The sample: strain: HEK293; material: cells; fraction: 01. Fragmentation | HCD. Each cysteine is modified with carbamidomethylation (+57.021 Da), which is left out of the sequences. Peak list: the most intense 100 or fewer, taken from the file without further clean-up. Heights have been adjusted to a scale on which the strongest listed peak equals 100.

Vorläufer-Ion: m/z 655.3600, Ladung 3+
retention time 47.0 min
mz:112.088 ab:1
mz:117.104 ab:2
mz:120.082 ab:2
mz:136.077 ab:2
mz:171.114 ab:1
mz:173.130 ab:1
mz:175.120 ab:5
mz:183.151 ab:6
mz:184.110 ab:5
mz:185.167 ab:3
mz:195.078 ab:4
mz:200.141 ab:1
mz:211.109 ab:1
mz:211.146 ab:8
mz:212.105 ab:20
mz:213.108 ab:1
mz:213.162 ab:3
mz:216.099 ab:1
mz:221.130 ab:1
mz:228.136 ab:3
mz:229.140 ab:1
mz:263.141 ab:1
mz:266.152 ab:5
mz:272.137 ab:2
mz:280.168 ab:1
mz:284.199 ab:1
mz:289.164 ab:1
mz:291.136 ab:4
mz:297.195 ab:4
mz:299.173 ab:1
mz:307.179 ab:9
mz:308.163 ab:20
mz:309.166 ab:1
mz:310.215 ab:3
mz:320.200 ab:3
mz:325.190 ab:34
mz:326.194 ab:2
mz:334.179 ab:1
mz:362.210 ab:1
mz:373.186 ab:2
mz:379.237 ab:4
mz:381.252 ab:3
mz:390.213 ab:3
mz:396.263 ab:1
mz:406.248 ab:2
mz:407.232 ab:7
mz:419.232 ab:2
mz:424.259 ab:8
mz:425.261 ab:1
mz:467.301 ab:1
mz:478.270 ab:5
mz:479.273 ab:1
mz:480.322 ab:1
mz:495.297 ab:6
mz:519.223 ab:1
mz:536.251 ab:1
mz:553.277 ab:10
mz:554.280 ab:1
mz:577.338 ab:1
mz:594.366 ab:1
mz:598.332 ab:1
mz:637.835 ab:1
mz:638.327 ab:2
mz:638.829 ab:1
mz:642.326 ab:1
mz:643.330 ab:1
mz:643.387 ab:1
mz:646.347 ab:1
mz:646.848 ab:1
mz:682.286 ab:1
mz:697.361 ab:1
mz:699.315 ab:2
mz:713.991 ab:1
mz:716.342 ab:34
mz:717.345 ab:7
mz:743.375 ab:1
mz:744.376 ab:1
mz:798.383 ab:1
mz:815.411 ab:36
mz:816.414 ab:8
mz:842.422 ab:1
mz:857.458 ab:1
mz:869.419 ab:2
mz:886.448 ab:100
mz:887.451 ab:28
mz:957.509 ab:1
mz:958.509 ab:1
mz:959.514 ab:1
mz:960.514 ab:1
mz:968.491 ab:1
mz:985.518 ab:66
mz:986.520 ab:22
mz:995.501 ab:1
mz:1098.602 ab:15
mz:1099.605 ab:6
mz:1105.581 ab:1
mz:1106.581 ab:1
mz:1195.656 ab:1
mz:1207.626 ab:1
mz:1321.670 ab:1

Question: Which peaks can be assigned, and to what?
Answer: y1 +R (175.120); y2 +N (289.164); y3 +T (390.213); y4 +Y (553.277); y5 +Y (716.342); y6 +V (815.411); y7 +A (886.448); y8 +V (985.518); y9 +L (1098.602); y10 +P (1195.656); y10^2 (598.332); y2-17 (272.137); y3-17 (373.186); y4-17 (536.251); y5-17 (699.315); y6-17 (798.383); y7-17 (869.419); y8-17 (968.491); y11-18^2 (646.347); int(VA) (171.114); int(PL-28) (183.151); int(NP-28) (184.110); int(LV-28) (185.167); int(PL) (211.146); int(NP) (212.105); int(LV) (213.162); int(TN) (216.099); int(VY) (263.141); int(LVA) (284.199); int(PLV) (310.215); int(NPL) (325.190); int(AVY) (334.179); int(PLVA) (381.252); int(NPLV) (424.259); int(PLVAV) (480.322); int(PLVAVY) (643.387); Imm-R-17 (112.088); Imm-Y (136.077); int(NP) iso1 (213.108); int(NPL) iso1 (326.194); int(NPLV) iso1 (425.261); y4 iso1 (554.280); y5 iso1 (717.345); y6 iso1 (816.414); y7 iso1 (887.451); y8 iso1 (986.520); y9 iso1 (1099.605)

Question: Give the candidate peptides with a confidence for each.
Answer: GRAITRNPLVAVYYTNR
Conf.: 0.90

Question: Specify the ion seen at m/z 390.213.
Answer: m/z 390.213 is y3: the last 3 residues (TNR), charge 1+.

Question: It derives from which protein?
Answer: E3 ubiquitin-protein ligase CHIP (STUB1, Q9UNE7), residues 50 to 66.